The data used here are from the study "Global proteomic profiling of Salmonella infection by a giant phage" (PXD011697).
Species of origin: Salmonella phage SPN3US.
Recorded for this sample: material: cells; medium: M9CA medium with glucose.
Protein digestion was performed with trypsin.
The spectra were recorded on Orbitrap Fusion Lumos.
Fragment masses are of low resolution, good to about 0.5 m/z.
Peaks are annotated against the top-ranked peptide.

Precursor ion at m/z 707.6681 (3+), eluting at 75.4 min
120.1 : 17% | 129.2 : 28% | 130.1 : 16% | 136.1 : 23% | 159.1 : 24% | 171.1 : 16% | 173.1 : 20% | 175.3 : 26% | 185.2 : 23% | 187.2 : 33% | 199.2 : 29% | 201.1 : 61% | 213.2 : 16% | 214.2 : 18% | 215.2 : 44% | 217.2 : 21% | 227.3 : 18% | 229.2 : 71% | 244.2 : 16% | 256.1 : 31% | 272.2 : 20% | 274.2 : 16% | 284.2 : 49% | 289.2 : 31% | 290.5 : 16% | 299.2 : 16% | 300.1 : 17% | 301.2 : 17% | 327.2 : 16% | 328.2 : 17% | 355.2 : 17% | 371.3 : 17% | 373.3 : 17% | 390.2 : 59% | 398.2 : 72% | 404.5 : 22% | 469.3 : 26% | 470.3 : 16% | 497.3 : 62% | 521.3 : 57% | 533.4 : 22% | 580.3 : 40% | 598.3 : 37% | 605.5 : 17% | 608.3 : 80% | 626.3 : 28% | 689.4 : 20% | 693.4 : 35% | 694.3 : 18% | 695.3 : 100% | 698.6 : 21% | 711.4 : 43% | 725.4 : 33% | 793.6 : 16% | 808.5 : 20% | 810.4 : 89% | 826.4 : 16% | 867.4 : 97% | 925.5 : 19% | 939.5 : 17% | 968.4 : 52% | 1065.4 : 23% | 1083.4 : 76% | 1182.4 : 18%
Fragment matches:
- 695.3: y7
- 867.4: y9
- 810.4: y8
- 608.3: y6
- 1083.4: y11
- 229.2: b2
- 201.1: a2
- 390.2: y4
- 521.3: y5
- 968.4: y10
- 725.4: b6
- 289.2: y3
- 626.3: b5
- 175.3: y1
- 159.1: immonium W
- 533.4: y11-18^2
- 272.2: y3-17
- 808.5: b7-18
- 214.2: y2-18
- 1182.4: y12
- 939.5: b8
- 826.4: b7
Interpretation: VEPWNVTLVDTGDSSMTGGR
Assignment confidence: near certain
Modifications: none
Precursor error: -0.9 ppm
Explained intensity: 49%
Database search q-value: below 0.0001
Stretches of unproven order: V1-E2, P3-N5